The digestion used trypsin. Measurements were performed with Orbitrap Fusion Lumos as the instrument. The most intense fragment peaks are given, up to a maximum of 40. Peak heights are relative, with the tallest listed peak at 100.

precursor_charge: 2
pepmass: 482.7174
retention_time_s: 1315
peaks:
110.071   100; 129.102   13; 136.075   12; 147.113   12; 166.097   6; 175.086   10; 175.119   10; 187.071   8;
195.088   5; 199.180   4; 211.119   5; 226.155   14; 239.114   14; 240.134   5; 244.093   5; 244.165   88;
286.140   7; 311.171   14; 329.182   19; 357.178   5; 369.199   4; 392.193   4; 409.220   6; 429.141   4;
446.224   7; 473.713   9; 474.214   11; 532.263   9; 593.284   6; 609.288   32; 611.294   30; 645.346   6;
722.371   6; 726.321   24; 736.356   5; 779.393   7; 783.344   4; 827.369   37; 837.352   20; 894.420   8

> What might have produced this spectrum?
HTDW[+15.9949]FSR, probable

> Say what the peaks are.
110.07 = immonium H, 175.12 = y1, 211.12 = a2, 239.11 = b2, 392.19 = y3-NH3, 409.22 = y3, 473.71 = prec-H2O(2+), 593.28 = y4-H2O, 611.29 = y4, 726.32 = y5, 827.37 = y6